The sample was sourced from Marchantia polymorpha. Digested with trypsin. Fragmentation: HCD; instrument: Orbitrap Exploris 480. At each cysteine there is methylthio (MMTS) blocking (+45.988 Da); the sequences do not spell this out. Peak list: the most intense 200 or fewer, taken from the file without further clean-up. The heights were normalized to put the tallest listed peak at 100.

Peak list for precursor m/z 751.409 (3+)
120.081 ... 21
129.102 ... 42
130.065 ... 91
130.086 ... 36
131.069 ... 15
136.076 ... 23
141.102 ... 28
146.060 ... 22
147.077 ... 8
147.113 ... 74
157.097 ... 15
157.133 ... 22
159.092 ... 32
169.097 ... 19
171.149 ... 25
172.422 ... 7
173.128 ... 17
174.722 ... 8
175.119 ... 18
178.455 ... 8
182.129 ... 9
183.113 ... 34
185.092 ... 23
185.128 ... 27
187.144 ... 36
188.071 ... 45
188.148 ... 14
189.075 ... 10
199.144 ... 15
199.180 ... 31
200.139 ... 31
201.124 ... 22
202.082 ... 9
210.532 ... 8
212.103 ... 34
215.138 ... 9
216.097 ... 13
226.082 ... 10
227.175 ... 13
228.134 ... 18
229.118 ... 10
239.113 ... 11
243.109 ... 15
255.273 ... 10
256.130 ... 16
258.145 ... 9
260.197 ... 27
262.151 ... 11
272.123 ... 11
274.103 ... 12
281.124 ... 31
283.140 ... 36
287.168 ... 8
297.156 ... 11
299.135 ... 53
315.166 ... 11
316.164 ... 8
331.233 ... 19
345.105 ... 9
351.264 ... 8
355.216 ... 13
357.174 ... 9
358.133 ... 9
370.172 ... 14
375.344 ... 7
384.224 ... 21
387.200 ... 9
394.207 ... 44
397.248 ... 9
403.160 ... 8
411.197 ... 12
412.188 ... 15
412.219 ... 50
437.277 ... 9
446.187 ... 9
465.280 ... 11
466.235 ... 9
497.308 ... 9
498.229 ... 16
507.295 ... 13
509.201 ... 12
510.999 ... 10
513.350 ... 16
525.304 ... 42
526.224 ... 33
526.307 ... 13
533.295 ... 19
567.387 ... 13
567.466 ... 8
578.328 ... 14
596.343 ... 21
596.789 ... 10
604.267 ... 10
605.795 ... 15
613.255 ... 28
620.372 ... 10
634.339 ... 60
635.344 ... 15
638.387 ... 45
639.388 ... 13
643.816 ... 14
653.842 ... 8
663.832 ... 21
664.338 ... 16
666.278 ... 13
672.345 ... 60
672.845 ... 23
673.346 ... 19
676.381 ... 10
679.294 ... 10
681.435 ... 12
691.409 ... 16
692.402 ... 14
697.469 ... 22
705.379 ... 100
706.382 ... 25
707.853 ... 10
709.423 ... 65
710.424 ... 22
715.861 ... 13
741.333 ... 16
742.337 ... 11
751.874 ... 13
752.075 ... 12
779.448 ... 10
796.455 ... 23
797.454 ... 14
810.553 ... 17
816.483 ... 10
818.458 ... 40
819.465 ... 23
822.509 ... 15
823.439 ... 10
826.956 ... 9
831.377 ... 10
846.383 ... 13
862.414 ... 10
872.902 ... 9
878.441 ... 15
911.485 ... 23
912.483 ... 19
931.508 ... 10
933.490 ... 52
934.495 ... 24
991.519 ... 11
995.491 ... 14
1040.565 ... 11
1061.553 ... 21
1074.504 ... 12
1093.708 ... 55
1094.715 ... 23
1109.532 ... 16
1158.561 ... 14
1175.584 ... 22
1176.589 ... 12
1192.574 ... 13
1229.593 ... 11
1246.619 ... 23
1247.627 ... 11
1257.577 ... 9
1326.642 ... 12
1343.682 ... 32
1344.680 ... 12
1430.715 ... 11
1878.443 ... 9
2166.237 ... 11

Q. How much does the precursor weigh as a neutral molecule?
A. A neutral mass of 2251.205 Da follows from (m/z − 1.00728) × 3.

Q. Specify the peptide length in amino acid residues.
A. Number of residues: 22.

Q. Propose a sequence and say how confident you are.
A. PNSIILAISPANQDIATSDAIK [0.99]

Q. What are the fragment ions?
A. y7 705.379, y1 147.113, b7 709.423, y13(2+) 672.345, y6 634.339, b3 299.135, y9 933.490, b4 412.219, b6 638.387, b4-H2O 394.207, y1-H2O 129.102, b5 525.304, y8 818.458, y1-NH3 130.086, int PAN 283.140, b2 212.103, int SI-H2O 183.113, int PANQD 526.224, y13 1343.682, int II-CO 199.180, b3-H2O 281.124, int PA-CO 141.102, int LA 185.128, y2 260.197, y7 iso1 706.382, y9 iso1 934.495, int SP 185.092, y8 iso1 819.465, y13(2+) iso1 672.845, y12 1246.619, b7 iso1 710.424, y11 1175.584, int LA-CO 157.133, int SI 201.124, y10 1061.553, y13-NH3(2+) 663.832, a4 384.224, int PA 169.097, y3 331.233, y5 533.295, y13(2+) iso2 673.346, int SI-CO 173.128, b7-H2O 691.409, y13-NH3(2+) iso1 664.338, int SPA 256.130, y6 iso1 635.344, int SP-CO 157.097, b8 822.509, int NQ 243.109, int SPAN 370.172, b7-NH3 692.402, y11-NH3 1158.561, y14(2+) 715.861, int II 227.175, b5-H2O 507.295, b6 iso1 639.388, b5 iso1 526.307, y11 iso1 1176.589, int PANQ 411.197, y13-NH3 1326.642, int SDA 274.103, y13 iso1 1344.680, y14 1430.715, y12-NH3 1229.593, int NSI 315.166, int NSI-H2O 297.156, y12 iso1 1247.627, int DI 229.118, b6-H2O 620.372, int NS 202.082, int NQD 358.133, a5 497.308, y5-H2O(2+) 258.145

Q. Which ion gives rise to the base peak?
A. The signal at m/z 705.379 corresponds to y7, namely the last 7 residues (ATSDAIK), charge 1+.

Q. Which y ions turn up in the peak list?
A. y1, y2, y3, y5, y6, y7, y8, y9, y10, y11, y12, y13 and y14.

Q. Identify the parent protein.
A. Dynamin-type G domain-containing protein (AXG93_3426s1280, A0A176VES3), residues 172 to 193 (other genes whose proteins hold it: 1).

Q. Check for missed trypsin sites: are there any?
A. There are none.